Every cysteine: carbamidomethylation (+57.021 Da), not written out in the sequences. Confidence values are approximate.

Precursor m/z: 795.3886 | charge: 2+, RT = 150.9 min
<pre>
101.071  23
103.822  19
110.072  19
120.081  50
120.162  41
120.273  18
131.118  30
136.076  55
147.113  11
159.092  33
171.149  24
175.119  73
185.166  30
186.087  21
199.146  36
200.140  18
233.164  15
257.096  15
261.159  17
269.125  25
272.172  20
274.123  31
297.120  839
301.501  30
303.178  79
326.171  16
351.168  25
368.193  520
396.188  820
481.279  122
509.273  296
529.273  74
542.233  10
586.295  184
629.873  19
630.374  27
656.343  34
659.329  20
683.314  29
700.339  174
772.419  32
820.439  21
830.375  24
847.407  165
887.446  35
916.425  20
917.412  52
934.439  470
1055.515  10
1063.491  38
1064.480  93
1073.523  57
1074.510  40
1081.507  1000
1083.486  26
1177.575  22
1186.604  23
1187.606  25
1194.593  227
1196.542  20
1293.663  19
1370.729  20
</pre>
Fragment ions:
175.119 y1+
303.178 y2+
529.273 y4+
586.295 y5+
700.339 y6+
847.407 y7+
934.439 y8+
1081.507 y9+
1194.593 y10+
1293.663 y11+
297.120 b3+
396.188 b4+
509.273 b5+
656.343 b6+
683.314 y6-NH3+
830.375 y7-NH3+
916.425 y8-H2O+
917.412 y8-NH3+
1063.491 y9-H2O+
1064.480 y9-NH3+
1177.575 y10-NH3+
269.125 a3+
368.193 a4+
481.279 a5+
186.087 int GQ
233.164 int IF-CO
261.159 int IF
101.071 immonium Q
120.081 immonium F
Candidate: [-17.0265]-QGQVIFSFNGPEQR [confident]
Modified residues: cyclisation to pyroglutamate on the N-terminus
Calculated mass: 1588.7634 Da
Precursor mass error: -0.5 ppm
Explained intensity: 87%
Cleavages seen: 10 of 13
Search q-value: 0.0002
Neutral mass: 1588.763 Da

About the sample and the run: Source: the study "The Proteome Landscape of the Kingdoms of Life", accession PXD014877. The sample: organism: Gallus gallus; fraction: high-pH fraction 7. Proteolytic enzyme: trypsin. Data were collected with HCD fragmentation on Q Exactive.